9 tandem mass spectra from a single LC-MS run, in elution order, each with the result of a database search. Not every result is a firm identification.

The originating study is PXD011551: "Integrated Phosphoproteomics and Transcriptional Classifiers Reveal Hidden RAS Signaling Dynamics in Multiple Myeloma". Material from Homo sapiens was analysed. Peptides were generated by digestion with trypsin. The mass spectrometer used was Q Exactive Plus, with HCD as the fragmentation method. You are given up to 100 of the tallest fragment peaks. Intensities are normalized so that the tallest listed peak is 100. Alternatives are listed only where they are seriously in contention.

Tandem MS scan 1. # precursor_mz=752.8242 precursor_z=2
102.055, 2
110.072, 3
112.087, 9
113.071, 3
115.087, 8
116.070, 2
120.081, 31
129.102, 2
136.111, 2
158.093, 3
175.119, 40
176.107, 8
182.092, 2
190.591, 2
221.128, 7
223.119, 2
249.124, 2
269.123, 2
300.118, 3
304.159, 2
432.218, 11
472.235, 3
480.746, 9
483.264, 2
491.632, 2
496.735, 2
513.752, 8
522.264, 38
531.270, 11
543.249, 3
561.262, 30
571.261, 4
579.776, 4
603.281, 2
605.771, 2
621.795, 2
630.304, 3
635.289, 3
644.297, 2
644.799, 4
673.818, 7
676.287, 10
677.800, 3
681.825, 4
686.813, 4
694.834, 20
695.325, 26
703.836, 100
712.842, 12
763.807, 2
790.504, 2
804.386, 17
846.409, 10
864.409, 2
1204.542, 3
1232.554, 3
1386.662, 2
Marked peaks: 175.119 (y1 +R), 304.159 (y2 +E), 432.218 (y3 +Q), 561.262 (y4 +E), 676.287 (y5 +D), 804.386 (y6 +K), 480.746 (y7++ +R), 571.261 (y8++ +T(+79.97)), 249.124 (b2 +FT), 158.093 (y1-NH3), 543.249 (y4-H2O), 472.235 (y7-NH3++), 522.264 (y8-H3PO4++), 579.776 (y9-H3PO4++), 630.304 (y10-H3PO4++), 603.281 (b5-H3PO4), 846.409 (b7-H3PO4), 1232.554 (b10-H3PO4), 221.128 (a2), 703.836 (p-H3PO4++), 102.055 (imm(E)), 112.087 (imm(R-NH3)), 120.081 (imm(F))
Leading candidate: FTDT(+79.97)RKDEQER - confident
Monoisotopic mass: 1503.6355 Da; Order not fixed by the main ion series: F1-T2

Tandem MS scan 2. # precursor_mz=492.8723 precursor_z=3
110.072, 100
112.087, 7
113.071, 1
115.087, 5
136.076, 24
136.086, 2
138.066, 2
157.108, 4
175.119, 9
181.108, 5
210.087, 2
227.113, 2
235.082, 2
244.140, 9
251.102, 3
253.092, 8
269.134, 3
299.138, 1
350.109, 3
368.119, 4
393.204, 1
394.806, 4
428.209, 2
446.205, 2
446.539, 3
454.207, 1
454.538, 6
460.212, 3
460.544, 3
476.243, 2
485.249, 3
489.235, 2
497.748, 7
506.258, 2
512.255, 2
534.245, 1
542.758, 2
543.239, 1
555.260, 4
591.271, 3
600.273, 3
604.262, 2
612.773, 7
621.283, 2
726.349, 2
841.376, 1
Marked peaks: 175.119 (y1 +R), 612.773 (y8++), 253.092 (b2 +HD), 368.119 (b3 +D), 157.108 (y1-H2O), 244.140 (y2-H3PO4), 506.258 (y7-H3PO4++), 621.283 (y9-H3PO4++), 235.082 (b2-H2O), 350.109 (b3-H2O), 460.212 (p-H3PO4+++), 110.072 (imm(H)), 112.087 (imm(R-NH3)), 136.076 (imm(Y)), 460.544 (p-H3PO4+++ iso1)
Leading candidate: HDDYYRERS(+79.97)R - probable
Monoisotopic mass: 1475.5943 Da; Order not fixed by the main ion series: H1-D2, Y4-S9

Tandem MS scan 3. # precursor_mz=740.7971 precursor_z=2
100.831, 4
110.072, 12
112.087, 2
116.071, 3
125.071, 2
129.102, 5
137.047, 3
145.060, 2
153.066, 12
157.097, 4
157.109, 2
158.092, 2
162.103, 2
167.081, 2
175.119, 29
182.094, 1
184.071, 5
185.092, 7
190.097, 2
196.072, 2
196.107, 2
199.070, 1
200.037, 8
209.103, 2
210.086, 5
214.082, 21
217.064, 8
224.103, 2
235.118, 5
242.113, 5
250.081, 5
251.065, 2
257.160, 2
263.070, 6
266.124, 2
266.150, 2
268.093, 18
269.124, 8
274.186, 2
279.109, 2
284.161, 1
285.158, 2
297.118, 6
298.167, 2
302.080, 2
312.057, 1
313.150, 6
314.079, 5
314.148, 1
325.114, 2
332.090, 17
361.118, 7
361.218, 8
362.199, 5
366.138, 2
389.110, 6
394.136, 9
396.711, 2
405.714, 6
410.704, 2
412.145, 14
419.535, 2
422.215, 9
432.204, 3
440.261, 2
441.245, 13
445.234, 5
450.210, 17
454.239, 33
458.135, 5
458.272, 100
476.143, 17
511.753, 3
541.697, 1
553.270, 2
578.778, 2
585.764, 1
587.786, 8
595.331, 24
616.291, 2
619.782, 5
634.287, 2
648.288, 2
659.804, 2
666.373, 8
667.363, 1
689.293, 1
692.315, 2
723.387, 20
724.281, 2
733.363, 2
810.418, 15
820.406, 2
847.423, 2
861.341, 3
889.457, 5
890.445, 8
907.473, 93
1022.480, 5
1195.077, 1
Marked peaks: 175.119 (y1 +R), 274.186 (y2 +V), 361.218 (y3 +S), 458.272 (y4 +P), 595.331 (y5 +H), 666.373 (y6 +A), 723.387 (y7 +G), 362.199 (y7++), 810.418 (y8 +S), 405.714 (y8++), 907.473 (y9 +P), 454.239 (y9++), 511.753 (y10++ +D), 145.060 (b2 +SG), 312.057 (b3 +S(+79.97)), 157.109 (y1-H2O), 158.092 (y1-NH3), 257.160 (y2-NH3), 440.261 (y4-H2O), 441.245 (y4-NH3), 396.711 (y8-H2O++), 889.457 (y9-H2O), 890.445 (y9-NH3), 445.234 (y9-H2O++), 619.782 (y12-H3PO4++), 648.288 (y13-H3PO4++), 214.082 (b3-H3PO4), 361.118 (b4-H3PO4), 476.143 (b5-H3PO4), 157.097 (PS-CO internal), 167.081 (PS-H2O internal), 185.092 (PS internal), 209.103 (AH internal), 224.103 (PSG-H2O internal), 235.118 (HP internal), 242.113 (PSG internal), 263.070 (M(+15.99)D internal), 266.124 (GAH internal), 266.150 (PSV-H2O internal), 284.161 (PSV internal), 313.150 (PSGA internal), 450.210 (PSGAH internal), 110.072 (imm(H)), 112.087 (imm(R-NH3))
Leading candidate: SGS(+79.97)M(+15.99)DPSGAHPSVR - confident
Monoisotopic mass: 1479.5814 Da; Order not fixed by the main ion series: S1-G2

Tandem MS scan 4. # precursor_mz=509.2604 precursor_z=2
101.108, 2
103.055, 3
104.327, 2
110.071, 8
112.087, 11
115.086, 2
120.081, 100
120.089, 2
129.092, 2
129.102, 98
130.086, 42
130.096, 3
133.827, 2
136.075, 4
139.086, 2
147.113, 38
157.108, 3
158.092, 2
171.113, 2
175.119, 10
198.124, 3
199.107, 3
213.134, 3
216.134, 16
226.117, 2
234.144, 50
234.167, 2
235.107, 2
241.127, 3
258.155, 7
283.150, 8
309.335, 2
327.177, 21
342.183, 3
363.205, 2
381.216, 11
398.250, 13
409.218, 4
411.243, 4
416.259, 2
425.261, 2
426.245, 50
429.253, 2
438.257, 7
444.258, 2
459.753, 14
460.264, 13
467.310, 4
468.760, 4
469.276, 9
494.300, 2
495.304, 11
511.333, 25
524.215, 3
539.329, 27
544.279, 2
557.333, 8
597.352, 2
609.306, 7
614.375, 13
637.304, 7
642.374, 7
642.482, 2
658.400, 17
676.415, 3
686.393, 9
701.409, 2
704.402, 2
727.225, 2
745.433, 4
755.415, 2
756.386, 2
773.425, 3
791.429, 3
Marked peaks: 147.113 (y1 +K), 234.144 (y2 +S), 381.216 (y3 +F), 494.300 (y4 +L), 258.155 (b2 +RT), 524.215 (b4 +S(+79.97)V), 637.304 (b5 +L), 129.102 (y1-H2O), 130.086 (y1-NH3), 216.134 (y2-H2O), 363.205 (y3-H2O), 241.127 (b2-NH3), 327.177 (b3-H3PO4), 426.245 (b4-H3PO4), 539.329 (b5-H3PO4), 686.393 (b6-H3PO4), 773.425 (b7-H3PO4), 609.306 (a5), 460.264 (p-H3PO4++), 235.107 (FS internal), 101.108 (imm(K)), 112.087 (imm(R-NH3)), 120.081 (imm(F))
Leading candidate: RTS(+79.97)VLFSK - confident
Monoisotopic mass: 1016.5056 Da; Order not fixed by the main ion series: R1-T2, S3-V4

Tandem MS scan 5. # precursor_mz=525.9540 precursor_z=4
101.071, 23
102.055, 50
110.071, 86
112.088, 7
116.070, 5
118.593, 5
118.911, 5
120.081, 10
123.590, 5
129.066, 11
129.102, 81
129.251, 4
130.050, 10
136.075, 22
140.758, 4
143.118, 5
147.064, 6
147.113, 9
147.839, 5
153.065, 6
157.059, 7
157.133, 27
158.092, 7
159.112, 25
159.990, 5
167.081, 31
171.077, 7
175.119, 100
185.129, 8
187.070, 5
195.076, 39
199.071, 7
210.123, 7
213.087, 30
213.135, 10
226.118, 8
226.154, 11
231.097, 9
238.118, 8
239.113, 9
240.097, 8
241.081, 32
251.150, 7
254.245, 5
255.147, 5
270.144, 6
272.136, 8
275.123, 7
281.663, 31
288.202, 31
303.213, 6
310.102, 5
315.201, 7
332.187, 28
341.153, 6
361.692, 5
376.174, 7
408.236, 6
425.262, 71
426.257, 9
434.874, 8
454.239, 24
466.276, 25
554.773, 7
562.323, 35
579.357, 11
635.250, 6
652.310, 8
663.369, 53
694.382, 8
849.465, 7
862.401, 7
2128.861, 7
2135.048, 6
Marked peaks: 175.119 (y1 +R), 288.202 (y2 +I), 425.262 (y3 +H), 213.135 (y3++), 562.323 (y4 +H), 281.663 (y4++), 663.369 (y5 +T), 332.187 (y5++), 849.465 (y7 +SV), 158.092 (y1-NH3), 408.236 (y3-NH3), 241.081 (b2-H2O), 102.055 (a1), 231.097 (a2), 187.070 (GE internal), 239.113 (TH internal), 251.150 (HI internal), 275.123 (HH internal), 376.174 (THH internal), 101.071 (imm(Q)), 110.071 (imm(H)), 112.088 (imm(R-NH3))
Leading candidate: EEQT(+79.97)DTS(+79.97)DGESVTHHIR - unlikely or EEQTDT(+79.97)S(+79.97)DGESVTHHIR - unlikely or EEQT(+79.97)DT(+79.97)SDGESVTHHIR - unlikely
Localization is not certain.

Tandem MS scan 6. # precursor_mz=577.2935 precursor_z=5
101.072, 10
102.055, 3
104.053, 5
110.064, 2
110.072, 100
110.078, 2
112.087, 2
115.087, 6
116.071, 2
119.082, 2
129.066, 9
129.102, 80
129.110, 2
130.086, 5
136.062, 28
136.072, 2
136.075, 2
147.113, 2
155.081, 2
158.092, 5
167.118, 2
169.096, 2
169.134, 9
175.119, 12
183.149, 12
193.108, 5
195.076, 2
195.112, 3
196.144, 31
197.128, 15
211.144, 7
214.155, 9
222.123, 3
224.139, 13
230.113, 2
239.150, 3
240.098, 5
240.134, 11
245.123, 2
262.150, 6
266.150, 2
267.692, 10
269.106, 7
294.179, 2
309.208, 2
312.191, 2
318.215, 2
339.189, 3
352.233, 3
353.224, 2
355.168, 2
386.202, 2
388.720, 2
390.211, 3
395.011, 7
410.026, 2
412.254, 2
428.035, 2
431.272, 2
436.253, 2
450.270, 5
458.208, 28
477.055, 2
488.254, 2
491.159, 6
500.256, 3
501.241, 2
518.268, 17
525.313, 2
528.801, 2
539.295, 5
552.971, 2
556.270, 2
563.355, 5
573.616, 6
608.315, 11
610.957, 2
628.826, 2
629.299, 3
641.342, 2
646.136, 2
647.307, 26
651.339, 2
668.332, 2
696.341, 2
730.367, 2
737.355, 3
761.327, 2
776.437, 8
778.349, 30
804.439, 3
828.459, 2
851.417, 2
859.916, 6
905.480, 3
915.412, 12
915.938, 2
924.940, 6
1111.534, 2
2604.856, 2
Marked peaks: 175.119 (y1 +R), 262.150 (y2 +S), 390.211 (y3 +Q), 518.268 (y4 +Q), 647.307 (y5 +E), 778.349 (y6 +M), 915.412 (y7 +H), 458.208 (y7++), 1111.534 (y9 +PV), 556.270 (y9++), 158.092 (y1-NH3), 245.123 (y2-NH3), 500.256 (y4-H2O), 501.241 (y4-NH3), 629.299 (y5-H2O), 761.327 (y6-NH3), 859.916 (y15-H3PO4++), 224.139 (b2-H2O), 352.233 (b3-H2O), 353.224 (b3-NH3), 450.270 (b4-NH3), 563.355 (b5-NH3), 101.072 (a1), 214.155 (a2), 169.134 (PV-CO internal), 183.149 (PL-CO internal), 197.128 (PV internal), 211.144 (PL internal), 230.113 (TQ internal), 269.106 (HM internal), 294.179 (PLT-H2O internal), 312.191 (PLT internal), 386.202 (QKE internal), 539.295 (PVRAD internal), 102.055 (imm(E)), 104.053 (imm(M)), 110.072 (imm(H)), 112.087 (imm(R-NH3))
Leading candidate: QIKPLTQKEPVRADS(+79.97)PVHMEQQSR - probable
Monoisotopic mass: 2881.4270 Da; Order not fixed by the main ion series: Q1-S15, P16-V17

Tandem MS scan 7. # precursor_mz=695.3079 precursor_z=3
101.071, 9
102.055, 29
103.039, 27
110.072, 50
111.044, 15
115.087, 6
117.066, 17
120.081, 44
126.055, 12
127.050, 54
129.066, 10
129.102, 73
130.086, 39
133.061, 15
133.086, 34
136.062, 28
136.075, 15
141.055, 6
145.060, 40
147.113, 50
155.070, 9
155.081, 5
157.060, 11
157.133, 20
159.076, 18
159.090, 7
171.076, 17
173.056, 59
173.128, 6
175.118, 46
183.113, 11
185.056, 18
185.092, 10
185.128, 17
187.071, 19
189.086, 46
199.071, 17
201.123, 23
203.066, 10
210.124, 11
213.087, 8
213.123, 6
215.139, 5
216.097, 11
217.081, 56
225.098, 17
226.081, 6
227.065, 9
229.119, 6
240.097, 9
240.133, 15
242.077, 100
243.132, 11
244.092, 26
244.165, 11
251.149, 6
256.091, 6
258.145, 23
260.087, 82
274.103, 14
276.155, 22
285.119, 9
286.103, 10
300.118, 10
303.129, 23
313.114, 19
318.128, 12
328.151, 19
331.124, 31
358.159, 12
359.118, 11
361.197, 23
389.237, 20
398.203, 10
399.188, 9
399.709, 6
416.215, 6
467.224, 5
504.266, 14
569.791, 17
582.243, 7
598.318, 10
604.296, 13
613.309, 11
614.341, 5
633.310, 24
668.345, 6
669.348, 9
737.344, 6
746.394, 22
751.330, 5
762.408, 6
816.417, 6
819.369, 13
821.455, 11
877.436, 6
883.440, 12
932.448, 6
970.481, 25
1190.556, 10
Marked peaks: 147.113 (y1 +K), 276.155 (y2 +E), 389.237 (y3 +L), 504.266 (y4 +D), 633.310 (y5 +E), 746.394 (y6 +I), 970.481 (y8 +SH), 145.060 (b2 +GS), 260.087 (b3 +D), 331.124 (b4 +A), 129.102 (y1-H2O), 130.086 (y1-NH3), 258.145 (y2-H2O), 569.791 (y10-H3PO4++), 613.309 (y11-H3PO4++), 127.050 (b2-H2O), 242.077 (b3-H2O), 313.114 (b4-H2O), 117.066 (a2), 303.129 (a4), 256.091 (SDA-H2O internal), 274.103 (SDA internal), 300.118 (SET-H2O internal), 318.128 (SET internal), 358.159 (IED internal), 467.224 (SHIE internal), 102.055 (imm(E)), 110.072 (imm(H))
Leading candidate: GSDALSETSS(+79.97)VSHIEDLEK - probable or GSDALSETS(+79.97)SVSHIEDLEK - unlikely
Localization is not certain.
Monoisotopic mass: 2082.8994 Da; Order not fixed by the main ion series: G1-S2, L5-V11, S12-H13

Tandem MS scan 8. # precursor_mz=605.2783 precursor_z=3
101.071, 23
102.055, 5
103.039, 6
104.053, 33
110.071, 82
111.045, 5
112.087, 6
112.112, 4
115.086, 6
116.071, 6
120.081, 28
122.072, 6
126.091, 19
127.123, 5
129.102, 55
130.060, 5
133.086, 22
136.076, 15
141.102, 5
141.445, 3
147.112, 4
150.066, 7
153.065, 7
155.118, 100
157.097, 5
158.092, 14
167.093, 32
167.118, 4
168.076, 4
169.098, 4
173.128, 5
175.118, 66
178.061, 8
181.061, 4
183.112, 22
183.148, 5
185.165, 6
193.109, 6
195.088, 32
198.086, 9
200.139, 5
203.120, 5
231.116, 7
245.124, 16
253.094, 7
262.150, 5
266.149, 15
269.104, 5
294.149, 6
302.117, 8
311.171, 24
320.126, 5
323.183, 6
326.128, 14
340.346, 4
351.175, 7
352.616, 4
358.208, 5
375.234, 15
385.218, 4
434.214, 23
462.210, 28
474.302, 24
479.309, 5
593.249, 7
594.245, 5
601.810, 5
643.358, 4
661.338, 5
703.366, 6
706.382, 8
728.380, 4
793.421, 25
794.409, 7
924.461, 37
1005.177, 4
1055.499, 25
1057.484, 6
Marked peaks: 175.118 (y1 +R), 262.150 (y2 +S), 375.234 (y3 +L), 474.302 (y4 +V), 706.382 (y6 +TM), 793.421 (y7 +S), 924.461 (y8 +M), 1055.499 (y9 +M), 158.092 (y1-NH3), 245.124 (y2-NH3), 358.208 (y3-NH3), 183.112 (b2-H3PO4), 311.171 (b3-H3PO4), 661.338 (b7-H3PO4), 462.210 (b9-H3PO4++), 253.094 (a2), 129.102 (GV-CO internal), 157.097 (GV internal), 167.093 (GH-CO internal), 195.088 (GH internal), 203.120 (MV-CO internal), 231.116 (MV internal), 269.104 (HM internal), 302.117 (MST-H2O internal), 320.126 (MST internal), 326.128 (GHM internal), 351.175 (GVGH internal), 101.071 (imm(Q)), 104.053 (imm(M)), 110.071 (imm(H)), 112.087 (imm(R-NH3))
Leading candidate: S(+79.97)IQGVGHMMSTMVLSR - confident
Monoisotopic mass: 1812.8086 Da; Order not fixed by the main ion series: S1-H7, T11-M12

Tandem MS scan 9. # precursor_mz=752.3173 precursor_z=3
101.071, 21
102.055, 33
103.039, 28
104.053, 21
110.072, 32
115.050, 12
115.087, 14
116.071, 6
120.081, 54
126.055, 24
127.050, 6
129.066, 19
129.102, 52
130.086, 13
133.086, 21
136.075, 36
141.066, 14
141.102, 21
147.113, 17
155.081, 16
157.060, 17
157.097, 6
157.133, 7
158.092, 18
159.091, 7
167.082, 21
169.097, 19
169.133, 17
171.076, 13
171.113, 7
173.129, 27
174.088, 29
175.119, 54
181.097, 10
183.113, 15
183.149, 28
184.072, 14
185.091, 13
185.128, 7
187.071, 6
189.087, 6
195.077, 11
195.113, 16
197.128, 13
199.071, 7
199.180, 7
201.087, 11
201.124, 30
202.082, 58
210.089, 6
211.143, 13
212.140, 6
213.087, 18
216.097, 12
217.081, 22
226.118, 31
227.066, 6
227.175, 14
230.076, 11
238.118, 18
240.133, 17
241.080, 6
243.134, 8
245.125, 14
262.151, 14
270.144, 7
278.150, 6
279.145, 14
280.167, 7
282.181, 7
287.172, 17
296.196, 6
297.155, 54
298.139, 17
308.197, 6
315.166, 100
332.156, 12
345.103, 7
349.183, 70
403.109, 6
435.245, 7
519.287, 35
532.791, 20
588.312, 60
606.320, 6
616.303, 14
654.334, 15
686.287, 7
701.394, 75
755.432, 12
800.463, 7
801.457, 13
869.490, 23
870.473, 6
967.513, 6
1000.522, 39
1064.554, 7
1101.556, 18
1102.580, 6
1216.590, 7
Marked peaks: 175.119 (y1 +R), 262.151 (y2 +S), 349.183 (y3 +S), 519.287 (y5 +GI), 686.287 (y6 +S(+79.97)), 202.082 (b2 +NS), 315.166 (b3 +L), 158.092 (y1-NH3), 245.125 (y2-NH3), 332.156 (y3-NH3), 588.312 (y6-H3PO4), 701.394 (y7-H3PO4), 800.463 (y8-H3PO4), 184.072 (b2-H2O), 297.155 (b3-H2O), 298.139 (b3-NH3), 174.088 (a2), 287.172 (a3), 230.076 (GGD internal), 345.103 (GGDD internal), 403.109 (GDDD internal), 104.053 (imm(M))
Leading candidate: NSLLAGGDDDTMS(+79.97)VIS(+79.97)GISSR - likely or NSLLAGGDDDT(+79.97)MSVIS(+79.97)GISSR - unlikely
Localization is not certain.